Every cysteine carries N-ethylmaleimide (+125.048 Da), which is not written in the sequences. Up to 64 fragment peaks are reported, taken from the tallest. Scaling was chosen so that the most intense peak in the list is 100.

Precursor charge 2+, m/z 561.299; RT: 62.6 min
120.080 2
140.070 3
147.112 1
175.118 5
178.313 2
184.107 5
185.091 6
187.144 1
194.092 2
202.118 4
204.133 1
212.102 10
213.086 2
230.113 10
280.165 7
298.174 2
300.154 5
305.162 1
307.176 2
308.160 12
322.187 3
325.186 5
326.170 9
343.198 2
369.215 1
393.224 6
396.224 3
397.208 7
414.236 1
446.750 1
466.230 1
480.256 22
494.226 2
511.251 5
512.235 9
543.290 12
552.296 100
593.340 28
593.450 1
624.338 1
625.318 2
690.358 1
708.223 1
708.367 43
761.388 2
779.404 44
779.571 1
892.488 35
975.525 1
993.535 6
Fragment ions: precursor-H2O²⁺ 552.296, y7 779.404, y6 708.367, y8 892.488, y5 593.340, y4 480.256, b2-H2O 212.102, b2 230.113, b5-NH3 512.235, b3-NH3 326.170, b4-NH3 397.208, y3 393.224, y9 993.535, b3-H2O 325.186, b5-H2O 511.251, internal-LAD 300.154, y1 175.118, a2 202.118, y2 322.187, b4-H2O 396.224, b2-NH3 213.086, b3 343.198, imm F 120.080, b6-NH3 625.318, y7-H2O 761.388, y6-H2O 690.358, y9-H2O 975.525, b6-H2O 624.338, b4 414.236, y2-NH3 305.162, y8²⁺ 446.750
Putative peptide: QTLADLSAFR
Reliability: 0.99
Chemical formula: C49H80N14O16
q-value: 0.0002
Observed mass: 1120.583 Da
Residues the ladder does not order: none

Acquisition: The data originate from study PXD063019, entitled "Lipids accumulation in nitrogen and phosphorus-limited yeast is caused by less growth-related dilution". The study's record names Yarrowia lipolytica and Rhodotorula toruloides. Sample details: strain: IFO0880; material: cells; method: label-free data-dependent acquisition, Orbitrap Fusion Lumos. The proteins had been digested by trypsin. The experiment used HCD for fragmentation.